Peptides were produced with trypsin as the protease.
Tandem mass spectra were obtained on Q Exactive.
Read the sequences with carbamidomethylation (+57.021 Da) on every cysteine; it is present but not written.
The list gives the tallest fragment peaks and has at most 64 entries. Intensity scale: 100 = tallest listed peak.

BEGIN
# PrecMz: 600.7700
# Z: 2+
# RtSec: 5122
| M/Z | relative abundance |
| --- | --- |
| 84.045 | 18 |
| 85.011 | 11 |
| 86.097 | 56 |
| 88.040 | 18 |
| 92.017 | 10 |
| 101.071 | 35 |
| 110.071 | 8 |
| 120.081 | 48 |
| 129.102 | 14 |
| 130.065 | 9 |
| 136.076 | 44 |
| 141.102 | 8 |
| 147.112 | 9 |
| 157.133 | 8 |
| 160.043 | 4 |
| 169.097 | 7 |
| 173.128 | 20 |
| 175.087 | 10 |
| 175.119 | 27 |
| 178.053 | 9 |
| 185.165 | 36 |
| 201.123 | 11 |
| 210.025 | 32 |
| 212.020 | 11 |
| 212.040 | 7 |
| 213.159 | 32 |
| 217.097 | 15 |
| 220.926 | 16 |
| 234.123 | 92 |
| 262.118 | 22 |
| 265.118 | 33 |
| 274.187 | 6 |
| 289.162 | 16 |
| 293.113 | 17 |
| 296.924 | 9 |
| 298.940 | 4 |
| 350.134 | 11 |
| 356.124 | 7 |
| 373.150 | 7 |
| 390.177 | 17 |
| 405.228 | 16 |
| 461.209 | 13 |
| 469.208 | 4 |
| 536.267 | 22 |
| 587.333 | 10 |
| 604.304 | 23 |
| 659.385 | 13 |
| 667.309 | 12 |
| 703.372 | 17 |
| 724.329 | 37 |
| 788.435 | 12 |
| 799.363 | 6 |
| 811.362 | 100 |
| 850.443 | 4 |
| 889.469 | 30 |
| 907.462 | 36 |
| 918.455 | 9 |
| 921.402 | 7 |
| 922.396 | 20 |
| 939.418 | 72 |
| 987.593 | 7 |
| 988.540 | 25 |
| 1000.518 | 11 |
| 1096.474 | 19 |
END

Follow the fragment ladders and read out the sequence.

The precursor sits at m/z 600.7700 with charge 2+, so the neutral mass is 1199.525 Da.

With water plus a proton (19.018) as the starting point, the y ladder from the C-terminus reads:
y1 175.119: +156.101 = R
y2 274.187: +99.068 = V
y3 405.228: +131.041 = M
y4 536.267: +131.039 = M
y5 667.309: +131.042 = M
y6 724.329: +57.020 = G
y7 811.362: +87.033 = S
y8 939.418: +128.056 = Q
The gap from the last y ion to the whole peptide (MH+) is 261.11, which corresponds to a mass that would fit F + N

b ions: N-terminus first, starting mass one proton (1.007):
b2 262.118: +261.111 = a mass that would fit F + N
b3 390.177: +128.059 = Q

Combined: [261.111]QSGMMMVR. These steps give only the mass of each gap.

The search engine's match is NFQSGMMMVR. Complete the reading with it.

NF accounts for the 261.111 gap (calc. 261.111).
Peptide mass: 1199.525 Da (calculated).

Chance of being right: 0.99
Peak annotations: 84.045 immonium Q-NH3, 101.071 immonium Q, 120.081 immonium F, 175.119 y1, 234.123 a2, 262.118 b2, 274.187 y2, 373.150 b3-NH3, 390.177 b3, 405.228 y3, 461.209 y8-H2O++, 536.267 y4, 667.309 y5, 724.329 y6, 811.362 y7, 921.402 y8-H2O, 922.396 y8-NH3, 939.418 y8